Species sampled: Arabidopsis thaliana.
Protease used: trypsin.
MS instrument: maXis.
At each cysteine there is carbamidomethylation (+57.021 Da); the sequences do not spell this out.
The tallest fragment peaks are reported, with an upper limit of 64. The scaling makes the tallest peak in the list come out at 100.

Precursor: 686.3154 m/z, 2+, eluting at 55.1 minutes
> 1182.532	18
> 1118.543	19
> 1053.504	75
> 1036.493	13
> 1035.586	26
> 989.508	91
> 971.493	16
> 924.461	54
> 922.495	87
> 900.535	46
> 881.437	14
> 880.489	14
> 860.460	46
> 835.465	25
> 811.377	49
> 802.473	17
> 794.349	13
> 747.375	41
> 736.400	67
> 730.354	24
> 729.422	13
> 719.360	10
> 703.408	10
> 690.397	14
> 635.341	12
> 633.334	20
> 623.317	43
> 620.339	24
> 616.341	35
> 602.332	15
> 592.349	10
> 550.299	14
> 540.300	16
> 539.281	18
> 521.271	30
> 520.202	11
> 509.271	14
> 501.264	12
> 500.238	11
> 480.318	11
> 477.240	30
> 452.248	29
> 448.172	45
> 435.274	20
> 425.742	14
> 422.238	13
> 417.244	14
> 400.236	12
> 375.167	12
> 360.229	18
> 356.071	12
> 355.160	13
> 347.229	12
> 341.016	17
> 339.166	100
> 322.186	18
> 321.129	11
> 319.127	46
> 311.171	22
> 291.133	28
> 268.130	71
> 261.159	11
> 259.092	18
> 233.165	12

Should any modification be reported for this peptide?
Yes, record acetylation on the N-terminus and oxidation on M6.

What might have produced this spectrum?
{"(+42.01)-FEELNM(+15.99)DLFR": "good, 85%", "none of these": "speculative, 15%"}

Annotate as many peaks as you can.
y8-CH4SO at 989.508, y8 at 1053.504, y7 at 924.461, y6 at 811.377, b2 at 319.127, y7-CH4SO at 860.460, b3 at 448.172, y6-CH4SO at 747.375, a2 at 291.133, y5-CH4SO at 633.334, y3 at 435.274, y9-CH4SO at 1118.543, y2 at 322.186, y9 at 1182.532, y4 at 550.299, y6-NH3 at 794.349, int LNM(+15.99) at 375.167

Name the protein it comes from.
Heat shock 70 kDa protein 1 (HSP70-1, P22953), residues 308 to 317; the same sequence is also encoded elsewhere (other genes: 3).

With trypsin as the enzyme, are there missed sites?
None.

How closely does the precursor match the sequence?
The m/z calculates to 686.3161, so the error is -1.0 ppm.

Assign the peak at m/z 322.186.
The ion at m/z 322.186 is y2, corresponding to the last 2 residues (FR), charge 1+.